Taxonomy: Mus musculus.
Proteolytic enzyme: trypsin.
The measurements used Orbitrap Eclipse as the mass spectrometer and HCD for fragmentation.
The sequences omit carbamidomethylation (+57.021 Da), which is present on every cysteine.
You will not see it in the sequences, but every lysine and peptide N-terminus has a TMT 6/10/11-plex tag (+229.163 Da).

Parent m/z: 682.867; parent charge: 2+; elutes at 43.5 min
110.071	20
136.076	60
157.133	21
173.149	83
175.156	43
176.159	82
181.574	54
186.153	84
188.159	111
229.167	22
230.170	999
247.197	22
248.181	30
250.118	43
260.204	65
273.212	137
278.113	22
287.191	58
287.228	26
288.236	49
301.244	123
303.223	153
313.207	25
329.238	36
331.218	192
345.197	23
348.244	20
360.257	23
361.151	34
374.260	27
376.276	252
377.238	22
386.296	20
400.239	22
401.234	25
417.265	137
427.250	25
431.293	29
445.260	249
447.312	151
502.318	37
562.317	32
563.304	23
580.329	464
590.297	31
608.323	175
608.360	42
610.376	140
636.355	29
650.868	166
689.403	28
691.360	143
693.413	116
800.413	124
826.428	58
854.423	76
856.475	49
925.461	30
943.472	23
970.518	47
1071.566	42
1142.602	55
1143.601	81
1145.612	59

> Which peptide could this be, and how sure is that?
1. TNYM[Oxidation]YAK (prob. 99%)

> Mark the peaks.
cleaved tag 230.17 | a3 580.33 | y1 376.28 | b2 445.26 | b1 331.22 | b3 608.32 | parent-CH4SO++ 650.87 | a1 303.22 | y2 447.31 | b4-CH4SO 691.36 | y3 610.38 | a2 417.27 | y4-CH4SO 693.41 | b5-CH4SO 854.42 | imm. Y 136.08 | y5-CH4SO 856.48 | y6-CH4SO 970.52 | b6-CH4SO 925.46 | b2-H2O 427.25

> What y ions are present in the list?
y1, y2 and y3.

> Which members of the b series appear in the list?
b1, b2 and b3.

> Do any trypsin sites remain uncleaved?
Missed cleavages: none.

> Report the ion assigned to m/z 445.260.
m/z 445.260 is labelled b2, which refers to the first 2 residues (TN), charge 1+.